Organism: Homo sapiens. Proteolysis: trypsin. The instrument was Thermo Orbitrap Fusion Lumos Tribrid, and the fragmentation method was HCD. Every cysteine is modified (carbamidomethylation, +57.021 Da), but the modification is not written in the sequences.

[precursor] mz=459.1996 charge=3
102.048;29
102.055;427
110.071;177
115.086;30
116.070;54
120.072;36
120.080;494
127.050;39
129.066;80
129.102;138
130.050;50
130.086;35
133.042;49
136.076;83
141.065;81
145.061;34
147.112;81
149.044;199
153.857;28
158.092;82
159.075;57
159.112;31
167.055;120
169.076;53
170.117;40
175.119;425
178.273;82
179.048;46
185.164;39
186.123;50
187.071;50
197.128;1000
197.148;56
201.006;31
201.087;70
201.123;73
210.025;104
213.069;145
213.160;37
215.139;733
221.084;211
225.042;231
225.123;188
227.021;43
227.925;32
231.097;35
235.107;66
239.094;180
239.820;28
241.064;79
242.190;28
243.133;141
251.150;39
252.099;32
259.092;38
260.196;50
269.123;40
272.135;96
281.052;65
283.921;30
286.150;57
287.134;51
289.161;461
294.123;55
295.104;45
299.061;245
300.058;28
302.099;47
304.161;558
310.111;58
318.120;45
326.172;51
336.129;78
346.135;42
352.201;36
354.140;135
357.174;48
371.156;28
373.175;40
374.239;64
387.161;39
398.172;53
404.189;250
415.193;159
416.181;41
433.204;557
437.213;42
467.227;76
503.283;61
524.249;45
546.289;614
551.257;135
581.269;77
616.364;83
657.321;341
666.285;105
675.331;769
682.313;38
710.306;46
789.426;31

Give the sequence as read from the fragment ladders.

In neutral form, the 3+ precursor at m/z 459.1996 has a mass of 1374.577 Da.

y fragments, read from the C-terminus, starting with one water and one proton (19.018):
y1 175.119: +156.101 = R
y2 289.161: +114.042 = N
y3 404.189: +115.028 = D
y4 551.257: +147.068 = F
y5 666.285: +115.028 = D
Taking the last y ion from MH+ leaves 709.30 = a gap, left open

b series, read from the N-terminus, starting from a proton (1.007):
b 354.140: +353.133 = a gap, left open
b 467.227: +113.087 = L/I
b 524.249: +57.022 = G
b 581.269: +57.020 = G
b 710.306: +129.037 = E

Together the steps give [353.133]LGGEDFDNR, with each open stretch written as its mass. Leu and Ile weigh the same, so both are written L.

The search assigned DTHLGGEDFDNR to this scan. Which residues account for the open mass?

DTH weighs 353.134, for the gap of 353.133.
The peptide's calculated mass is 1374.580 Da.

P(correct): 99%
Annotation:
mz,ion
120.080,imm. F
289.161,y2
102.055,imm. E
175.119,y1
404.189,y3
110.071,imm. H
551.257,y4
354.140,b3
666.285,y5
272.135,y2-NH3
158.092,y1-NH3
336.129,b3-H2O
581.269,b6
467.227,b4
398.172,y6 2+
302.099,int(GED)
710.306,b7
524.249,b5
387.161,y3-NH3
682.313,a7
352.201,int(THL)